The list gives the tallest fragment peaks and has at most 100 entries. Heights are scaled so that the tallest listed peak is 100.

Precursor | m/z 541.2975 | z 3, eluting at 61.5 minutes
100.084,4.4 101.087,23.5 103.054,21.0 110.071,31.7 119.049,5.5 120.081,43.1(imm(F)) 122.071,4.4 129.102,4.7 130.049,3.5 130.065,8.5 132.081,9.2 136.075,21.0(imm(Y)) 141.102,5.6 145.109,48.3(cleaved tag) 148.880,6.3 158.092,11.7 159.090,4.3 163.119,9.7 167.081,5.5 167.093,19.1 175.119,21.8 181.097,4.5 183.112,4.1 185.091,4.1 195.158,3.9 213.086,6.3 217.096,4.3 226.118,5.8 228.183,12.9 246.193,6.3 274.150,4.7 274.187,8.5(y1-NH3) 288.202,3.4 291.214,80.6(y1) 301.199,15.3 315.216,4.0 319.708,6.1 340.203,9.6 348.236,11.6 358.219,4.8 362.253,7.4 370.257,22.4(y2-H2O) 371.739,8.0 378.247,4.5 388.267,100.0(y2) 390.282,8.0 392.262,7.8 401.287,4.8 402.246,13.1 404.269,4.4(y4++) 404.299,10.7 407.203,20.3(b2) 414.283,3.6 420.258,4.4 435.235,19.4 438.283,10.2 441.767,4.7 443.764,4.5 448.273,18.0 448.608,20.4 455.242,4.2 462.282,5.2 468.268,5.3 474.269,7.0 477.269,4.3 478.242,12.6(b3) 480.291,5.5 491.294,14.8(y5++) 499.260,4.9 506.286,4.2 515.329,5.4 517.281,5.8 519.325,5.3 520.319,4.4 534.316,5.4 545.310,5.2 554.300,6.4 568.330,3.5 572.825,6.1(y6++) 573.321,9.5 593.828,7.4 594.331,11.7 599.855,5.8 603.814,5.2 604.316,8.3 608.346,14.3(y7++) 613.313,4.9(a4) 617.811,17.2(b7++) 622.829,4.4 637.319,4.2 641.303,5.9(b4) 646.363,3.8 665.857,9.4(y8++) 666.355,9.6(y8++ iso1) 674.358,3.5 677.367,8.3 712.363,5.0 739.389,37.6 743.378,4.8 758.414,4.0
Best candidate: [+144.1021]-FDAYC[+71.0371]FK[+144.1021]PK[+144.1021]
ID confidence: very likely
Mods: an iTRAQ 4-plex tag on the N-terminus, propionamide on C5, an iTRAQ 4-plex tag on K7 and an iTRAQ 4-plex tag on K9
Elemental formula: C69[13C]9H116N15[15N]3O17S
Calculated monoisotopic mass: 1620.8700 Da
Mass error: +0.4 ppm
Matched intensity: 40%
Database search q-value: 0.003
Residues the ladder does not order: F6-K7

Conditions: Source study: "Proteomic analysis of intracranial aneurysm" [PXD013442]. The sample analysed here came from Homo sapiens. Sample conditions: material: brain vessel tissue; groups in itraq mix: control and three intracranial aneurysm subgroups (pooled). The digesting enzyme was trypsin. Instrument: LTQ Orbitrap (fragmentation by HCD).